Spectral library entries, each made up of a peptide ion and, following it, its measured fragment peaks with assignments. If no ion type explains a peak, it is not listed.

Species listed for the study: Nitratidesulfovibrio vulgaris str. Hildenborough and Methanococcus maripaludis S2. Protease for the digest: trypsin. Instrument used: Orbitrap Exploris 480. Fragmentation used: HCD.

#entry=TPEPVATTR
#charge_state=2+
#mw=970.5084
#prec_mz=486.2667
# mz;Int. %;label
102.055;9;imm. E
169.135;2;internal-PV-CO
171.113;15;a2
175.120;6;y1
181.098;3;b2-H2O
197.129;2;internal-PV
199.109;26;b2
209.092;2;internal-PE-H2O
227.104;17;internal-PE
276.169;2;y2
310.141;5;b3-H2O
322.691;18;y6^2
328.152;13;b3
377.216;7;y3
426.733;3;y8-H2O^2
430.244;1;y4-H2O
435.739;18;y8^2
448.254;16;y4
547.321;10;y5
627.352;2;y6-NH3
644.375;100;y6
755.408;6;y7-H2O
756.392;4;y7-NH3
773.419;26;y7
870.469;5;y8
$$$$
Confidence: 99%

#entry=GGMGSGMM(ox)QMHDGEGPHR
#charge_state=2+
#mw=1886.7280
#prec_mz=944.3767
# mz;Int. %;label
104.054;3;imm. M
110.072;2;imm. H
175.120;15;y1
409.232;5;y3
429.159;2;b6-H2O
466.254;20;y4
560.198;4;b7-H2O
595.305;2;y5
623.775;3;y11-CH4SO^2
652.319;28;y6
655.773;4;y11^2
717.807;4;y13-CH4SO^2
721.294;3;y12^2
749.806;6;y13^2
761.324;3;y14-CH4SO^2
767.347;15;y7
789.833;6;y15-CH4SO^2
793.322;4;y14^2
821.835;10;y15^2
855.355;4;y16-CH4SO^2
887.358;5;y16^2
904.402;25;y8
912.377;100;precursor-CH4SO^2
915.872;2;y17^2
935.379;18;precursor-H2O^2
935.868;17;precursor-NH3^2
984.342;2;b10
1035.445;12;y9
1057.409;3;b11-CH4SO
1121.411;4;b11
1146.480;3;y10-NH3
1163.509;8;y10
1172.432;5;b12-CH4SO
1236.429;8;b12
1246.545;6;y11-CH4SO
1310.544;4;y11
1358.507;3;b14-CH4SO
1422.500;5;b14
1434.607;2;y13-CH4SO
$$$$
Confidence: 99%

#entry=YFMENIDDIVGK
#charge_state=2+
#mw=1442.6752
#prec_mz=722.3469
# mz;Int. %;label
102.056;13;imm. E
104.053;23;imm. M
120.081;82;imm. F
129.103;100;y1-H2O
136.076;57;imm. Y
147.113;13;y1
187.108;26;y2-NH3
204.135;14;y2
283.145;66;a2
303.205;11;y3
311.139;40;b2
416.288;8;y4
646.343;25;y6
759.424;9;y7
873.474;25;y8
984.510;10;y9-H2O
1002.508;33;y9
1133.550;45;y10
$$$$
Confidence: 99%

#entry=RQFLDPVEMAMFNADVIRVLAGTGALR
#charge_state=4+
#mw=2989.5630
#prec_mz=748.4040
# mz;Int. %;label
102.056;9;imm. E
104.053;37;imm. M
120.081;15;imm. F
169.134;6;internal-PV-CO
175.090;5;internal-MA-CO
175.120;7;y1
197.130;4;internal-PV
203.087;4;internal-MA
326.172;10;internal-LDP
332.130;3;internal-EMA
379.205;19;b6^2
416.264;4;y4
428.740;9;b7^2
493.262;32;b8^2
507.320;4;y10^2
517.317;3;y5
545.321;7;b4
558.781;14;b9^2
563.863;4;y11^2
574.333;10;y6
594.301;23;b10^2
613.394;17;y12^2
642.336;3;b5-H2O
645.371;15;y7
660.349;70;b5
670.904;14;y13^2
706.427;24;y14^2
757.403;21;b6
763.449;57;y15^2
828.475;12;y16-NH3^2
836.983;100;y16^2
856.473;31;b7
893.996;7;y17-NH3^2
902.505;86;y17^2
929.518;3;y18-NH3^2
938.023;58;y18^2
985.517;64;b8
1003.543;35;y19^2
1059.060;5;y20-H2O^2
1068.073;34;y20^2
1116.549;8;b9
1187.597;15;b10
1318.636;5;b11
$$$$
Confidence: 99%

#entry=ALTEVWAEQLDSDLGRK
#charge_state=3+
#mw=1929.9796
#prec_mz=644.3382
# mz;Int. %;label
101.071;11;imm. Q
102.056;9;imm. E
129.103;19;y1-H2O
147.114;8;y1
157.134;100;a2
159.092;20;imm. W
185.129;48;b2
187.145;41;internal-LT-CO
197.129;7;internal-LT-H2O
203.103;16;internal-TE-CO
213.088;10;internal-TE-H2O
215.140;33;internal-LT
231.098;43;internal-TE
242.152;8;internal-QL
258.125;14;internal-WA
268.166;8;b3-H2O
286.178;9;b3
330.167;21;internal-TEV
338.195;8;y6^2
360.237;11;y3
387.169;8;internal-WAE
397.207;17;b4-H2O
415.216;8;b4
473.320;23;y4
496.280;7;b5-H2O
571.798;9;y10-H2O^2
580.802;14;y10^2
616.323;38;y11^2
675.382;34;y6
700.843;19;y12-NH3^2
709.360;97;y12^2
753.400;9;b7-H2O
758.895;55;y13^2
790.408;49;y7
814.414;9;y14-H2O^2
823.416;25;y14^2
873.940;59;y15^2
903.494;37;y8
1031.553;30;y9
1160.595;30;y10
1231.632;38;y11
$$$$
Confidence: 99%

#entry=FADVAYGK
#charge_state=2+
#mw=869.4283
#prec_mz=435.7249
# mz;Int. %;label
101.108;4;imm. K
120.081;100;imm. F
129.103;59;y1-H2O
136.076;14;imm. Y
147.114;4;y1
191.119;33;a2
204.135;13;y2
219.114;12;b2
286.141;14;internal-ADV
334.142;6;b3
357.179;4;internal-ADVA
367.199;20;y3
438.236;17;y4
537.309;10;y5
652.332;38;y6
723.371;28;y7
$$$$
Confidence: 99%